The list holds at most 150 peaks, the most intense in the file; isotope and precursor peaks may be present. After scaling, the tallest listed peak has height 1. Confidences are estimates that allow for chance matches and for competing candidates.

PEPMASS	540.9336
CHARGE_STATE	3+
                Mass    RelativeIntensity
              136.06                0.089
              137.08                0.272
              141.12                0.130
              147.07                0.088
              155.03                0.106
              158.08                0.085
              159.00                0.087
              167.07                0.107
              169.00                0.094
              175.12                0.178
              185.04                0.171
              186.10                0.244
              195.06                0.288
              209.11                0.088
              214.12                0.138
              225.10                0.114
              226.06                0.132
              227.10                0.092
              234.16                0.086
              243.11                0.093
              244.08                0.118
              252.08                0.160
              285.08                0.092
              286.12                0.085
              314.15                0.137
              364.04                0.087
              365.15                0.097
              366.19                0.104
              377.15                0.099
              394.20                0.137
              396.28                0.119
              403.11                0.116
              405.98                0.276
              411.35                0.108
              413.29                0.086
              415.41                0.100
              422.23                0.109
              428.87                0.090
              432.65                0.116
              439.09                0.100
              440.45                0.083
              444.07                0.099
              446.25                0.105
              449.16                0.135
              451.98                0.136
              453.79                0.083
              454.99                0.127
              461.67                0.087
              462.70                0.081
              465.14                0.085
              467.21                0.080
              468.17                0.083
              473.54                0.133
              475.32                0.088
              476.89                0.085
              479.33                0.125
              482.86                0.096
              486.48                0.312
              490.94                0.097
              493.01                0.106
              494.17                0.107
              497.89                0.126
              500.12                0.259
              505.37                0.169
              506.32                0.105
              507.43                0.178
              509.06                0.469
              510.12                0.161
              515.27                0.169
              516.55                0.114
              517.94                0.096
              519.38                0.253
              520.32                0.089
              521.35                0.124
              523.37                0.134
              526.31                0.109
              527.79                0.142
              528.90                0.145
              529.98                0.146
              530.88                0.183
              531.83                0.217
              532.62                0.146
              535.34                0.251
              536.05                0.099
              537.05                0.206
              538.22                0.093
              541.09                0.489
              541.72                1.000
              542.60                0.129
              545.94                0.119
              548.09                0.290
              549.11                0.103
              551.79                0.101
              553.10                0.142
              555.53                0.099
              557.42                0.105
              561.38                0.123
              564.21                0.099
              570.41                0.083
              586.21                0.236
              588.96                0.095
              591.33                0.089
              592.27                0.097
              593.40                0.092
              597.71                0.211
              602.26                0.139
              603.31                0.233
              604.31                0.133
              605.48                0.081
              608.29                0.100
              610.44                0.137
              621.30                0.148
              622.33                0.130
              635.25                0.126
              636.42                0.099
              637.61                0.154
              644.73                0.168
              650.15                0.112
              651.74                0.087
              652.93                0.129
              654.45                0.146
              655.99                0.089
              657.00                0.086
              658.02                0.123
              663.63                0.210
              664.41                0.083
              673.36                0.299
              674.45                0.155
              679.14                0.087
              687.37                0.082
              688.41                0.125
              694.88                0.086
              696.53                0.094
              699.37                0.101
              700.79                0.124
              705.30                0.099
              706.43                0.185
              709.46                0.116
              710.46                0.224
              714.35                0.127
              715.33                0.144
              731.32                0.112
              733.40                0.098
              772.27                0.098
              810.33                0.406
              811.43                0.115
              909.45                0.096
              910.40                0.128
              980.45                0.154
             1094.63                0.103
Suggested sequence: ANQNVNAVHSHYTR(+10.01)
Confidence: 0.99
Modified residues: a heavy SILAC label on R14; Molecular formula: C61[13C]6H103N21[15N]4O22; Calculated mass: 1619.7792 Da; Error: -0.2 ppm; Share of listed intensity explained: 16%; Backbone bonds with an ion: 11 of 13; From protein: Probable JmjC domain-containing histone demethylation protein 2C (JMJD1C, Q15652); Protein positions: 266-279; Protein's organism: Homo sapiens
Annotated peaks: y(1)+ 185.04, y(3)+ 449.16, y(4)+ 586.21, y(5)+ 673.36, y(6)+ 810.33, y(7)+ 909.45, y(8)+ 980.45, y(8)++ 490.94, y(9)+ 1094.63, y(9)++ 548.09, y(10)++ 597.71, y(11)++ 654.45, b(2)+ 186.10, b(3)+ 314.15, b(10)-H2O++ or b(5)-H2O+ 509.06, Imm-Y 136.06, y(5)+ M+1 674.45

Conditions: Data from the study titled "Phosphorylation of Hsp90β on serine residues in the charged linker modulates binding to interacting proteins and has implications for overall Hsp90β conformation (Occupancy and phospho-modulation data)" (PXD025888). The sample was sourced from Homo sapiens. The measurements were made on Orbitrap Fusion. Fragment masses are of low resolution, good to about 0.5 m/z.